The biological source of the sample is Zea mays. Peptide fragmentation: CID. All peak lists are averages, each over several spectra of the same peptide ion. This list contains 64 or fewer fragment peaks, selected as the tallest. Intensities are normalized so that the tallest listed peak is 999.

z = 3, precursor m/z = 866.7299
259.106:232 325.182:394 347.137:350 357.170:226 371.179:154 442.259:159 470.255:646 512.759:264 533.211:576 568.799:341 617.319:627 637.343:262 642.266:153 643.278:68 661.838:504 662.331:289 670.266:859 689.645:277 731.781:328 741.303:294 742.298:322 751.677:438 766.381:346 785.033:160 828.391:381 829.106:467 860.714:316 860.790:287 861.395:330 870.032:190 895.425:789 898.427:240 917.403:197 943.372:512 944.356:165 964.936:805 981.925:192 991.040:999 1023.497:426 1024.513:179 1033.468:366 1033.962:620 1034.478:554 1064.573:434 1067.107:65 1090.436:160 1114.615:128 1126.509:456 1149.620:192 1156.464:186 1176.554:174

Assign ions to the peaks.
637.343 y5 | 766.381 y6 +E | 895.425 y7 +E | 1023.497 y8 +K | 568.799 y9++ +L | 661.838 y11++ +GE | 828.391 y14++ +FAD | 964.936 y17++ +ASD | 1033.468 y18++ +H | 1126.509 y19++ +W | 347.137 b3 +SC(+57.02)V | 533.211 b4 +W | 670.266 b5 +H | 741.303 b6 +A | 943.372 b8 +SD | 1090.436 b9 +F | 731.781 b13++ | 642.266 a5 | 860.714 prec-H2O+++ | 643.278 a5 isotope | 662.331 y11++ isotope | 1024.513 y8 isotope | 1033.962 y18++ isotope | 1034.478 y18++ 2nd isotope

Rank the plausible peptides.
SC(+57.02)VWHASDFADGELKEEMFAIR [very high, 99%]

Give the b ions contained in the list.
b3, b4, b5, b6, b8, b9 and b13.

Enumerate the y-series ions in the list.
y5, y6, y7, y8, y9, y11, y14, y17, y18 and y19.

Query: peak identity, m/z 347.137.
m/z 347.137 is labelled b3, which refers to the first 3 residues (SCV), charge 1+.